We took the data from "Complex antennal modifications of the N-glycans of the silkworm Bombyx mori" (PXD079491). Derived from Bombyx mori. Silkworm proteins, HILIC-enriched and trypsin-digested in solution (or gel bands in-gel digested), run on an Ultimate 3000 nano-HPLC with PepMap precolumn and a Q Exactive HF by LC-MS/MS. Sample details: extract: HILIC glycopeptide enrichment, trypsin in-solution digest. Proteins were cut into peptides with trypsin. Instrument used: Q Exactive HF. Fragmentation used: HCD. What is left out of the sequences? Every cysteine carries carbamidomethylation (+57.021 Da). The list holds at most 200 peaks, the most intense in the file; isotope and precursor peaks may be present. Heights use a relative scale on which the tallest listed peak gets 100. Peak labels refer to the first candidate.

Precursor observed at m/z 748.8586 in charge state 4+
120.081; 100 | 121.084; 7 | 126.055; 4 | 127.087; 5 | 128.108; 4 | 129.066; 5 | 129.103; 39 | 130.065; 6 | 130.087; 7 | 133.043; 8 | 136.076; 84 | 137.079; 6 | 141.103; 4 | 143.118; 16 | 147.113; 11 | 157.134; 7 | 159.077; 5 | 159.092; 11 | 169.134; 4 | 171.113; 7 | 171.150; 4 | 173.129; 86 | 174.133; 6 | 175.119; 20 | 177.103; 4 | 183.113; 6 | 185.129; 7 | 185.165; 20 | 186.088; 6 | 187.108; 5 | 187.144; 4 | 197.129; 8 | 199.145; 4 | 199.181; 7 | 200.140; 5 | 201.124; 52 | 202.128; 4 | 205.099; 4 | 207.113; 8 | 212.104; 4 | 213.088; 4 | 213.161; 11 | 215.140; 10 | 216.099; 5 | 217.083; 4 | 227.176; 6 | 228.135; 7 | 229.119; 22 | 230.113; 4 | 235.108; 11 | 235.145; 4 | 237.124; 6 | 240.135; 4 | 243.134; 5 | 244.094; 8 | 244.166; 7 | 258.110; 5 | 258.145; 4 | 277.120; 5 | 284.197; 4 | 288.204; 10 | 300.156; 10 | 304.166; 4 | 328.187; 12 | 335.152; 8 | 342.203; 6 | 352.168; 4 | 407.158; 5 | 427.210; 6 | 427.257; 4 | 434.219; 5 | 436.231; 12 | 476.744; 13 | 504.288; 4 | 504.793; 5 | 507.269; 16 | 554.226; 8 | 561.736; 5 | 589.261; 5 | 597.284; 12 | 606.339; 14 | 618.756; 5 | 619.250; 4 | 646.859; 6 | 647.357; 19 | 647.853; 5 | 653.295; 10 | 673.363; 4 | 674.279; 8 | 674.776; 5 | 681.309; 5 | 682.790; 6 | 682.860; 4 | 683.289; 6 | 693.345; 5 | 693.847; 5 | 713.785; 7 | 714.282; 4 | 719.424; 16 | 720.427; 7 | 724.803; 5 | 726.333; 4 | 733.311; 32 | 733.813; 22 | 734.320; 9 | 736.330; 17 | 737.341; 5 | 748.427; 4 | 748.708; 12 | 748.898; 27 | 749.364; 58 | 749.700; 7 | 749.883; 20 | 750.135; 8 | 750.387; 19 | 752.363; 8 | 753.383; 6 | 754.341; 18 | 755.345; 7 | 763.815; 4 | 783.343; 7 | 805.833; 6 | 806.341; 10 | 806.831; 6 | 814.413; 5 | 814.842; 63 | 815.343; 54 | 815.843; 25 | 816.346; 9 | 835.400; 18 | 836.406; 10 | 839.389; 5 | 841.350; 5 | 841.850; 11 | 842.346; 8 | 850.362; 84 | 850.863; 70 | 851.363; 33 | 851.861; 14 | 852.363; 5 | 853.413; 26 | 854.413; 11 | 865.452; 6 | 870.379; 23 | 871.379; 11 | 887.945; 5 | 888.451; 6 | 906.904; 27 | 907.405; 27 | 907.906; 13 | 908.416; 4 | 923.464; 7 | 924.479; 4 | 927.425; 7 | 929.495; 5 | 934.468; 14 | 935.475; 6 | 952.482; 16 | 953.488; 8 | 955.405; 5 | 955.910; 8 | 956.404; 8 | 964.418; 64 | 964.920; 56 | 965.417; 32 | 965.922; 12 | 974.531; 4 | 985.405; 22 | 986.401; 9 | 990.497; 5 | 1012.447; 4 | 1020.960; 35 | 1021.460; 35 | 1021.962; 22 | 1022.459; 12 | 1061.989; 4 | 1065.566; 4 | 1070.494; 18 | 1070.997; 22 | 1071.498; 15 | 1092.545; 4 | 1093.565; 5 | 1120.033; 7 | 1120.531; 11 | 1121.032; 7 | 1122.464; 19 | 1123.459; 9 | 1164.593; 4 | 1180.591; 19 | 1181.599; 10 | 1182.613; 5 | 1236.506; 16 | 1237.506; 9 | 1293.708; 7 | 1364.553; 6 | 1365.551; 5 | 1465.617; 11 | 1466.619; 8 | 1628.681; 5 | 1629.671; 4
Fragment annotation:
y1 +R	175.119
y2 +C	335.152
y3 +V	434.219
y4 +Y	597.284
y6 +GE	783.343
y7 +S	870.379
y8 +D	985.405
y9 +H	1122.464
y9++	561.736
y10 +N	1236.506
y10++	618.756
y11++ +Q	682.790
y12 +T	1465.617
y12++	733.311
y13 +Y	1628.681
y13++	814.842
y14++ +A	850.362
y15++ +I	906.904
y16++ +D	964.418
y17++ +L	1020.960
y18++ +V	1070.494
y19++ +V	1120.033
b2 +TV	201.124
b7	754.341
b8 +V	853.413
b9 +V	952.482
b10 +L	1065.566
b11 +D	1180.591
y11-NH3++	674.279
y12-NH3++	724.803
y13-H2O++	805.833
y14-H2O++	841.350
y14-NH3++	841.850
y16-H2O++	955.405
y16-NH3++	955.910
y17-NH3++	1012.447
b2-H2O	183.113
b6-H2O	589.261
b7-H2O	736.330
b8-H2O	835.400
b9-H2O	934.468
a2	173.129
a9	924.479
internal-IA-CO	157.134
internal-VV-CO	171.150
internal-FG-CO	177.103
internal-IA	185.129
internal-VL-CO	185.165
internal-VS	187.108
internal-VV	199.145
internal-FG	205.099
internal-AY-CO	207.113
internal-TQ-H2O	212.104
internal-VL	213.161
internal-LD	229.119
internal-TQ	230.113
internal-AY	235.108
internal-DIA	300.156
internal-GFV	304.166
internal-VLD	328.187
internal-LDI	342.203
internal-FGF	352.168
internal-SDFG	407.158
internal-VVLD	427.257
imm(F)	120.081
imm(C(cam))	133.043
imm(Y)	136.076
imm(F) M+1	121.084
imm(Y) M+1	137.079
a2 M+1	174.133
b2 M+1	202.128
y11-NH3++ M+1	674.776
y11++ M+1	683.289
y12++ M+1	733.813
y12++ M+2	734.320
b7 M+1	755.345
y13-H2O++ M+1	806.341
y13++ M+1	815.343
y13++ M+2	815.843
y13++ M+3	816.346
b8-H2O M+1	836.406
y14-NH3++ M+1	842.346
y14++ M+1	850.863
y14++ M+2	851.363
y14++ M+3	851.861
b8 M+1	854.413
y7 M+1	871.379
y15++ M+1	907.405
y15++ M+2	907.906
y15++ M+3	908.416
b9-H2O M+1	935.475
b9 M+1	953.488
y16-NH3++ M+1	956.404
y16++ M+1	964.920
y16++ M+2	965.417
y16++ M+3	965.922
y8 M+1	986.401
y17++ M+1	1021.460
y17++ M+2	1021.962
y17++ M+3	1022.459
y18++ M+1	1070.997
y18++ M+2	1071.498
y19++ M+1	1120.531
y19++ M+2	1121.032
y9 M+1	1123.459
b11 M+1	1181.599
y10 M+1	1237.506
y12 M+1	1466.619
y13 M+1	1629.671
Best match: TVSDFGFVVLDIAYTQNHDSGEYVCR (secure)
Modified residues: only the fixed ones
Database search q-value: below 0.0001
Protein match: KETTIN (Bmkettin, Q8T103)
Protein positions: 3201-3226
Measured neutral mass: 2991.405 Da
Stretches of unproven order: T1-V2, S3-F7, G21-E22